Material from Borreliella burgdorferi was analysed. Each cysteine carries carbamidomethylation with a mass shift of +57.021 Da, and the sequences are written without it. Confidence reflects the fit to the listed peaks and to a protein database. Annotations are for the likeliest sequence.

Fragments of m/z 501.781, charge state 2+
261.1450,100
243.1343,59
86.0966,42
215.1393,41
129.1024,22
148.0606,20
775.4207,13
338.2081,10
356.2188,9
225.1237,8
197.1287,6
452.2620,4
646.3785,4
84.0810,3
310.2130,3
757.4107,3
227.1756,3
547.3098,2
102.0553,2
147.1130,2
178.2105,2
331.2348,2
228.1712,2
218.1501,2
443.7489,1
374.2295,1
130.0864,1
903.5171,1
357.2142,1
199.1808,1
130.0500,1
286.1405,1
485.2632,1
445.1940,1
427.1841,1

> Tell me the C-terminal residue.
Lysine, K.

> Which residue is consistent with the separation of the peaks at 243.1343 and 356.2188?
The spacing of 113.0845 matches leucine or isoleucine (L/I), whose residue mass is 113.0841.

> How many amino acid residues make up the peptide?
8 amino acid residues.

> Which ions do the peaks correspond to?
84.08 imm(K-NH3), 86.10 imm(L/I), 102.06 a1+, 129.10 y1-H2O+, 130.05 b1+, 130.09 y1-NH3+, 147.11 y1+, 199.18 LI-CO internal, 215.14 a2+, 225.12 b2-H2O+, 227.18 LI internal, 243.13 b2+, 338.21 b3-H2O+, 356.22 b3+, 485.26 b4+

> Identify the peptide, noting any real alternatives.
[Acetyl]-SLIEEKNK
Assignment confidence: 0.90

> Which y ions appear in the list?
y1.

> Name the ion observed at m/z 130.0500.
You are looking at b1+ at m/z 130.0500, which corresponds to the first residue (S), charge 1+.

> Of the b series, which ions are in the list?
b1, b2, b3 and b4.